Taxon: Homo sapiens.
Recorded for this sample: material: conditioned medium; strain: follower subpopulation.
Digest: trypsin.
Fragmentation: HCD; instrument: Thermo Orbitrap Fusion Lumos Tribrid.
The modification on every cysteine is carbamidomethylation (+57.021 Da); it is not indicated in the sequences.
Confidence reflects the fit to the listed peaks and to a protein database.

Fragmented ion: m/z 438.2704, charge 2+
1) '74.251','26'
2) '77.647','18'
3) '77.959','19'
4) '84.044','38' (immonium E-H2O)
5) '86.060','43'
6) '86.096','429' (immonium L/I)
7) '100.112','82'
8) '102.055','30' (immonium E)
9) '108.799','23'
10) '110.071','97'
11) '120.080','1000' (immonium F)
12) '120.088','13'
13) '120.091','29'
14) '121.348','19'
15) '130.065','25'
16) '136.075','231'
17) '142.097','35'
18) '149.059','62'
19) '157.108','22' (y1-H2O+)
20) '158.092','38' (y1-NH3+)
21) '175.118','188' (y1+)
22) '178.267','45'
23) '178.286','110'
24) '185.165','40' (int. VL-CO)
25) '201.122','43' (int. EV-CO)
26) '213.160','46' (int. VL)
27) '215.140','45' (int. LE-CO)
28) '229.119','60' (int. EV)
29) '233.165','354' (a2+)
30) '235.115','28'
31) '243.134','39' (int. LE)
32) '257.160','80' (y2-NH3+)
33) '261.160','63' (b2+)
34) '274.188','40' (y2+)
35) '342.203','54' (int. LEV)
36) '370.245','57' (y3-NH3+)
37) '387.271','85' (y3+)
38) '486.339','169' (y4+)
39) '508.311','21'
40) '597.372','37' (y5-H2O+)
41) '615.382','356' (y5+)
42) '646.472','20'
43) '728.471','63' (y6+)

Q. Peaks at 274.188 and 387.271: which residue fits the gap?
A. Taking the difference yields 113.083, in agreement with leucine or isoleucine (L/I), residue mass 113.084.

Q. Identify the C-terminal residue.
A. The residue is arginine (R).

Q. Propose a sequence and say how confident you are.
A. FLEVLVR
Match probability: 99%

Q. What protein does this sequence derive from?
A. Eukaryotic translation initiation factor 3 subunit J (EIF3J, O75822), residues 179 to 185.

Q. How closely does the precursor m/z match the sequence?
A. m/z (calc) = 438.2711; error = -1.6 ppm.